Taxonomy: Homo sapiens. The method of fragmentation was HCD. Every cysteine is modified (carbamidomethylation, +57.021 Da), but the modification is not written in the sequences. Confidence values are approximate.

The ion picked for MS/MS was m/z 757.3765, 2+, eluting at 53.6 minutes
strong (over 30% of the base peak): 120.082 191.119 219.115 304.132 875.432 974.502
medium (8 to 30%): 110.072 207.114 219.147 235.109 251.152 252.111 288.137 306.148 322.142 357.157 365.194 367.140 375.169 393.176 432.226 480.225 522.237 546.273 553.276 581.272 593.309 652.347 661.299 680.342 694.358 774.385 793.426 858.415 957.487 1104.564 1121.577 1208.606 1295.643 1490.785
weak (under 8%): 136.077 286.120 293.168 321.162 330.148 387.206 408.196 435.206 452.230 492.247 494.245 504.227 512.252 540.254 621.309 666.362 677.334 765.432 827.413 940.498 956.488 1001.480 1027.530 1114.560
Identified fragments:
432.23	y3 +HLY
546.27	y4 +N
661.30	y5 +D
774.39	y6 +L
875.43	y7 +T
974.50	y8 +V
1121.58	y9 +F
1208.61	y10 +S
1295.64	y11 +S
219.12	b2 +AF
306.15	b3 +S
393.18	b4 +S
540.25	b5 +F
858.42	y7-NH3
956.49	y8-H2O
957.49	y8-NH3
288.14	b3-H2O
375.17	b4-H2O
522.24	b5-H2O
621.31	b6-H2O
191.12	a2
512.25	a5
207.11	internal FS-CO
235.11	internal FS
251.15	internal HL
252.11	internal NH
304.13	internal FSS-H2O
322.14	internal FSS
365.19	internal NHL
367.14	internal DNH
480.23	internal LDNH
110.07	immonium H
120.08	immonium F
136.08	immonium Y
Candidate sequences:
1. AFSSFVTLDNHLY [99%]
PTMs: none | Formula: C71H100N16O21 | Error: +8.9 ppm | Source protein: Kelch domain-containing protein 8A (KLHDC8A, Q8IYD2) | Observed mass: 1512.738 Da